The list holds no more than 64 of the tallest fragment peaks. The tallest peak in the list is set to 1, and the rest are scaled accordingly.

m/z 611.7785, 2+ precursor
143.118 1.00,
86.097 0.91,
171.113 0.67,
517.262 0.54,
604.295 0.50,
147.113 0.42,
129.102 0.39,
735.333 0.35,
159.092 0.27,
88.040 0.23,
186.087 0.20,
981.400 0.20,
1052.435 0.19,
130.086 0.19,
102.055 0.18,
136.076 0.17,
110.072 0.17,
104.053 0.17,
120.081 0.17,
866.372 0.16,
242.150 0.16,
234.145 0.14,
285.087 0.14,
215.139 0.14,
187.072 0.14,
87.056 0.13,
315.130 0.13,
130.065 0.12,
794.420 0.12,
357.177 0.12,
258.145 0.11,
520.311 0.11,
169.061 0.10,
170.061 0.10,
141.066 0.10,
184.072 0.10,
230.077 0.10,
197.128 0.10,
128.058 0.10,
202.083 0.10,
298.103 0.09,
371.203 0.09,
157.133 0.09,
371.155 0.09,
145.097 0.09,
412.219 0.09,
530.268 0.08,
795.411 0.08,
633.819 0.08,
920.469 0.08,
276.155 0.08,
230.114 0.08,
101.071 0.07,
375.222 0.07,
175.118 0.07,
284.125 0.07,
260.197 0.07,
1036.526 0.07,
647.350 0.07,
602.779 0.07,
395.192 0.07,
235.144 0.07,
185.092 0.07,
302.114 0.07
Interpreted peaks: 86.097 [imm L/I]; 88.040 [imm D]; 102.055 [imm E]; 104.053 [imm M]; 129.102 [y1-18]; 130.086 [y1-17]; 143.118 [a2]; 147.113 [y1]; 171.113 [b2]; 185.092 [internal SP]; 187.072 [internal AD]; 234.145 [y2]; 242.150 [b3]; 284.125 [internal PGE]; 357.177 [b4]; 371.155 [internal SPGE]; 517.262 [y5]; 604.295 [y6]; 735.333 [y7]; 866.372 [y8]; 981.400 [y9]; 1052.435 [y10]
Peptide matches:
1) GLADMMSPGESK (prob. 99%)
Mods: none
Elemental formula: C49H83N13O19S2
Mass error: +4.5 ppm
Explained intensity: 61%
Bond coverage: 8 of 11
Source protein: AT-rich interactive domain-containing protein 1B (ARID1B, Q8NFD5)
Location: 1082-1093
Taxon: Homo sapiens
Residues whose order the peaks leave open: G1-L2, P8-E10
Another precursor seems to contribute: ANELFYLSHK, 2+, precursor 611.32. Ions: 186.087 [b2]; 315.130 [b3]; 371.203 [y3]; 647.350 [y5]; 794.420 [y6]

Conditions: The sample material stems from Homo sapiens. Experimental condition: material: peripheral blood mononuclear cell nuclear extract; treatment: none (nuclear proteome); extract: nuclear extract, FASP digest; method: label-free, SAX fractionation; fraction: SAX pH 8. Fragmentation was done with HCD.